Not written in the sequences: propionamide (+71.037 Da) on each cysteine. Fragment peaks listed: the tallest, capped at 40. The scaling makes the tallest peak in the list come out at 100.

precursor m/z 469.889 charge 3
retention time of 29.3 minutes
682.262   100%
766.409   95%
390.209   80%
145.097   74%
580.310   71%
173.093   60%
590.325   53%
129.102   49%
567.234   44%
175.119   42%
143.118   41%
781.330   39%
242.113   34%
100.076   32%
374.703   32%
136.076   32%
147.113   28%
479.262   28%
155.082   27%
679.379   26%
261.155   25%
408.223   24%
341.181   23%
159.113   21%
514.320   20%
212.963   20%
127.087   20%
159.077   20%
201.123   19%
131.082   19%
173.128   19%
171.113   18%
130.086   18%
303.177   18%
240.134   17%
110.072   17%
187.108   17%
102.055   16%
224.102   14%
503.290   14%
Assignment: AVDM[+15.9949]ANEASLSGAR [probable]
Mods: oxidation on M4
Formula: C55H94N18O23S
Monoisotopic mass: 1406.6460 Da
Share of listed intensity explained: 21%
Protein's organism: Bos taurus
Fragment assignments: 102.055 [imm E] | 143.118 [a(2)] | 171.113 [b(2)] | 175.119 [y(1)] | 303.177 [y(3)] | 390.209 [y(4)] | 503.290 [y(5)] | 590.325 [y(6)]
Likely also present: ATSVTAFNK [z=2] - 147.113 [y(1)] | 173.093 [b(2)] | 261.155 [y(2)] | 408.223 [y(3)] | 479.262 [y(4)] | 580.310 [y(5)] | 679.379 [y(6)] | 766.409 [y(7)]

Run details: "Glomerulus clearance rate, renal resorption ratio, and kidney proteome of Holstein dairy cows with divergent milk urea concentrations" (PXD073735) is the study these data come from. The sample originates from Bos taurus. Digestion of the proteins employed trypsin. Instrument of acquisition: Q Exactive HF.